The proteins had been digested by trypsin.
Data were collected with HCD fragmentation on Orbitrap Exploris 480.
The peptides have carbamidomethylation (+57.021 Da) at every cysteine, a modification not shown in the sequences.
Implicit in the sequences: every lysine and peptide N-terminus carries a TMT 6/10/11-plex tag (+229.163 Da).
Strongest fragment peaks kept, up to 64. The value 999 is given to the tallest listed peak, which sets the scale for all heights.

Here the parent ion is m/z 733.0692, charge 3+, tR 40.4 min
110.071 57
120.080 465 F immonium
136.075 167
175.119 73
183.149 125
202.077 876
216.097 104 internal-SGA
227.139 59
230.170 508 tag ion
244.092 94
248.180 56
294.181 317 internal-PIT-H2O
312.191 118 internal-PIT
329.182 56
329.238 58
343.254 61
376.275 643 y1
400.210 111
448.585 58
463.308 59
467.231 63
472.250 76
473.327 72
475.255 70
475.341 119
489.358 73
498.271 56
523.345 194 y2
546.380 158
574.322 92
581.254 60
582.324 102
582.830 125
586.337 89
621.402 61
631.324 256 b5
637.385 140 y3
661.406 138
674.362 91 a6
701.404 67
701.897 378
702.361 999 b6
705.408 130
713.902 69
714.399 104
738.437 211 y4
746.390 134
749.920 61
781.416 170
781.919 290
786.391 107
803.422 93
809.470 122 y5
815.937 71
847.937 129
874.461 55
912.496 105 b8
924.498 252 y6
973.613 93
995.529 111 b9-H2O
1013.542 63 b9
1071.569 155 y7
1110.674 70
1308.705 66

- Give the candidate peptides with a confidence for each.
  1. GESGAAPITLFDATNFK (confident, 99%)

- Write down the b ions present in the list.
  b5, b6, b8 and b9.

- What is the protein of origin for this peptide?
  3-oxoacyl-[acyl-carrier-protein] synthase 2 (fabF, A0A1Z3W4X1, Chryseobacterium indologenes), residues 31 to 47 (shared; other genes: 2).

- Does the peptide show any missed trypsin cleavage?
  There are none.